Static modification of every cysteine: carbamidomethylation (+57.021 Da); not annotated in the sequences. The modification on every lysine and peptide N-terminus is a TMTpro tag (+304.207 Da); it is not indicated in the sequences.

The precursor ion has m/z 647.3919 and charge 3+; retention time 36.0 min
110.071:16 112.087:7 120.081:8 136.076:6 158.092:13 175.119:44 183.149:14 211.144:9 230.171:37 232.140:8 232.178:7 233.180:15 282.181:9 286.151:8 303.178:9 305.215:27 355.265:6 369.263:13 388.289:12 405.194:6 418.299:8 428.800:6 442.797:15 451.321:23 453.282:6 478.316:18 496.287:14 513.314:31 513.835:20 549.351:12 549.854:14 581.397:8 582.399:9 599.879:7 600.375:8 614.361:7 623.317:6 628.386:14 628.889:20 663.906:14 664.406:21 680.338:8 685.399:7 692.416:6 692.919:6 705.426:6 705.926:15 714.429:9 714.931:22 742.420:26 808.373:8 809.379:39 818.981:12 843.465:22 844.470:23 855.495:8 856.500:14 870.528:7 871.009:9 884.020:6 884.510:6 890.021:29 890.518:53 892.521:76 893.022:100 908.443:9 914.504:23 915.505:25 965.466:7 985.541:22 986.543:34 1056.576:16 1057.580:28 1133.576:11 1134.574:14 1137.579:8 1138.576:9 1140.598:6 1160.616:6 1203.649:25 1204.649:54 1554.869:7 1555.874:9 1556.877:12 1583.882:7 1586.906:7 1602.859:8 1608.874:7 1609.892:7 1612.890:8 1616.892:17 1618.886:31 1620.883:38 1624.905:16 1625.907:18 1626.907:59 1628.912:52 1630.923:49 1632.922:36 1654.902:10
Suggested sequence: KFAAATGATPIAGR
Probability: 99%
Alternatives: nothing close
Theoretical neutral mass: 1939.1500 Da; Cleavages seen: 12 of 13; Precursor neutral mass: 1939.154 Da; Termini: one end was not made by the enzyme
Peak assignments:
112.09	Imm-R-NH3
120.08	Imm-F
158.09	y1-NH3
175.12	y1
232.14	y2
282.18	int. PIA
286.15	y3-NH3
303.18	y3
305.22	tag ion
369.26	b1++
442.80	b2++
478.32	b3++
496.29	y5-NH3
513.31	y5
513.84	b4++
549.35	b5++
549.85	b5++ isotope
599.88	b6++
600.38	b6++ isotope
614.36	y6
628.39	b7++
628.89	b7++ isotope
663.91	b8++
664.41	b8++ isotope
685.40	y7
705.43	b9-H2O++
714.43	b9++
742.42	y8
843.47	y9
844.47	y9 isotope
914.50	y10
915.51	y10 isotope
985.54	y11
1056.58	y12
1203.65	y13

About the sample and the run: The sample was sourced from Homo sapiens. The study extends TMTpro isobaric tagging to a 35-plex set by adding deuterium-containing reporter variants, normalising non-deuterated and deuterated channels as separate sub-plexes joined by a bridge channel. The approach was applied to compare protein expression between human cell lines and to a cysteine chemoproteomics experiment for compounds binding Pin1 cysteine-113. The peptides come from proteins digested with trypsin. Note that fragmentation was by HCD.